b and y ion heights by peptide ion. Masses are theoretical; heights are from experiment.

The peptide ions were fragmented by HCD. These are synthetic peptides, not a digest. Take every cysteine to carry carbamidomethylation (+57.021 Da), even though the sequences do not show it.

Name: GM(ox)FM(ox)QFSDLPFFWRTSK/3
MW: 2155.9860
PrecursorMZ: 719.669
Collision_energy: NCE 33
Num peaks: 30
147.113 50 y1
205.064 330 b2
234.145 30 y2
335.193 30 y3
352.133 170 b3
412.724 50 y6++
486.259 50 y7++
491.294 120 y4
499.168 40 b4
534.785 480 y8++
591.327 90 y9++
627.227 40 b5
677.373 320 y5
692.356 90 y11++
765.891 70 y12++
774.295 30 b6
824.441 430 y6
829.920 60 y13++
861.327 10 b7
903.438 30 y14++
962.431 10 b15++
971.510 310 y7
976.354 30 b8
976.972 30 y15++
1068.562 999 y8
1181.647 130 y9
1296.674 50 y10
1383.706 100 y11
1530.774 60 y12
1658.833 10 y13

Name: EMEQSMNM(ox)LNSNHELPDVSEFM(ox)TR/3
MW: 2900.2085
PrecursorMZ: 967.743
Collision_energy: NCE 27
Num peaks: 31
175.119 50 y1
261.090 240 b2
276.167 30 y2
390.133 130 b3
518.192 60 b4
549.250 380 y9++
570.270 80 y4
605.224 60 b5
605.792 30 y10++
699.313 90 y5
736.264 30 b6
738.843 70 y12++
781.805 30 b13++
786.345 230 y6
795.865 40 y13++
839.380 160 y14++
846.327 30 b14++
885.413 210 y7
896.402 370 y15++
952.944 270 y16++
1000.440 70 y8
1026.462 190 y17++
1083.483 619 y18++
1097.493 999 y9
1149.003 360 y19++
1192.519 819 y20++
1210.577 150 y10
1240.014 40 b21++
1256.549 120 y21++
1321.070 160 y22++
1339.620 80 y11

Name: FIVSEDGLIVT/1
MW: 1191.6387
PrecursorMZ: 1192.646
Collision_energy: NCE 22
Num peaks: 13
360.228 20 b3
447.260 10 b4
576.303 30 b5
617.350 30 y6
691.330 100 b6
746.393 30 y7
748.351 120 b7
833.425 220 y8
861.435 749 b8
932.494 40 y9
974.519 999 b9
1045.578 50 y10
1073.588 599 b10